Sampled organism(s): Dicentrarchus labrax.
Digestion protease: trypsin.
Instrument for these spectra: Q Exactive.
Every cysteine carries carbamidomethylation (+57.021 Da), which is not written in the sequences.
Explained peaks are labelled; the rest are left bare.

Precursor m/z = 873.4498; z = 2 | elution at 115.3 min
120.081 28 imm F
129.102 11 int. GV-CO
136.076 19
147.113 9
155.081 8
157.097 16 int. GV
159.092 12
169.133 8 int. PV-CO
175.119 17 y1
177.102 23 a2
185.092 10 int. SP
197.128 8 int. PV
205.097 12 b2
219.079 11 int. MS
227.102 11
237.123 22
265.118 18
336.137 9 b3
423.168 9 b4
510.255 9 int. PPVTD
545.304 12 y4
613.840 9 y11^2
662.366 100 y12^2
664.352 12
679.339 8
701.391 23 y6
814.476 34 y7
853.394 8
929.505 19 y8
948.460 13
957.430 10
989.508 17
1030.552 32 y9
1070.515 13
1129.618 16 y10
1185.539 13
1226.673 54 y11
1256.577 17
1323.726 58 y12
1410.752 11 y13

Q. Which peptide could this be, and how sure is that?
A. GFMSPPVTDIGVLQER
Reliability: confident, 99%
Lower-ranked matches: none

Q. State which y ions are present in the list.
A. y1, y4, y6, y7, y8, y9, y10, y11, y12 and y13.